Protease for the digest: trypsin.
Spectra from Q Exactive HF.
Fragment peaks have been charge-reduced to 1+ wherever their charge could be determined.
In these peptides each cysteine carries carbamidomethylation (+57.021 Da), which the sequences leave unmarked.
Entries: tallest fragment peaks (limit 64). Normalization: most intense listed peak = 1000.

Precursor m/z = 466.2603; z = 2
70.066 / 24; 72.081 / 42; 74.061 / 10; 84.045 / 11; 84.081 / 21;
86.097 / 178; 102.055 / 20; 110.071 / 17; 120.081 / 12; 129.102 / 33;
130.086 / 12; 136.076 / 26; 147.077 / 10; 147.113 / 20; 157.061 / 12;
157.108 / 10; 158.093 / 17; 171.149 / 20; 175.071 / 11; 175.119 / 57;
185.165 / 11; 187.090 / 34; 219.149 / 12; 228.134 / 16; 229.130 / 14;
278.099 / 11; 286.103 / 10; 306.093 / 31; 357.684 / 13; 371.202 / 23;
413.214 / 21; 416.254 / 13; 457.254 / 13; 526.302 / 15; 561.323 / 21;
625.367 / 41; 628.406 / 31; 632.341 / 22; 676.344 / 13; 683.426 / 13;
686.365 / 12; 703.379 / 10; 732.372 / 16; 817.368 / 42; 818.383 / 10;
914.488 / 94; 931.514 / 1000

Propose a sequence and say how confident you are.
RVDMIAAR
How sure: confident

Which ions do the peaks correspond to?
72.081 (V immonium), 86.097 (L/I immonium), 157.108 (y_1-H2O), 158.093 (y_1-NH3), 175.119 (y_1), 229.130 (y_2-NH3), 371.202 (b_3), 457.254 (p-H2O(2+)), 561.323 (y_5), 676.344 (y_6), 686.365 (b_6), 931.514 (p)

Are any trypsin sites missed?
It contains 1, located after R1.

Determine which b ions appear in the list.
b3 and b6.

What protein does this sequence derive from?
Phragmoplastin DRP1C (DRP1C, Q8LF21), residues 252 to 259.

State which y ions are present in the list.
y1, y5 and y6.